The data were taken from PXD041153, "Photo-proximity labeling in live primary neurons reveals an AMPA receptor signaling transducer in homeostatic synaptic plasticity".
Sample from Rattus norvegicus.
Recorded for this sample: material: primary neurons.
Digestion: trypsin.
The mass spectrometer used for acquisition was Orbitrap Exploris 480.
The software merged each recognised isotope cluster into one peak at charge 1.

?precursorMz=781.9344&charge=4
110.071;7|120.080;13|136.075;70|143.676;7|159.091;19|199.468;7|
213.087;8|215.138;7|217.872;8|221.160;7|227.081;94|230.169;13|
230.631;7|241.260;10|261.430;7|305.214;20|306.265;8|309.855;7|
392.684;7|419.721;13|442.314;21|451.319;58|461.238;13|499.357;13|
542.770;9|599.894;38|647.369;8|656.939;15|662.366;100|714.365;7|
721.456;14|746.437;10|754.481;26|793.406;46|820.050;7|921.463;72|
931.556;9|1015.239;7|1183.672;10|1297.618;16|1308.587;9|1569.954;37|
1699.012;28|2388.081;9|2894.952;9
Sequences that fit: {"[+304.2071]-DLEMQYETLQEELMALK[+304.2071]K[+304.2071]": 0.90}
Theoretical neutral mass: 3123.7017 Da | Share of listed intensity explained: 50% | Bond coverage: 7 of 17 | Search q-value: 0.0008 | Protein's organism: Homo sapiens | Specificity: one end was not made by the enzyme
Fragment annotation: 451.319 y1, 442.314 y2^2+, 599.894 y5^2+, 1569.954 y8, 662.366 b3, 793.406 b4, 921.463 b5, 215.138 internal-TL, 136.075 immonium Y, 305.214 whole tag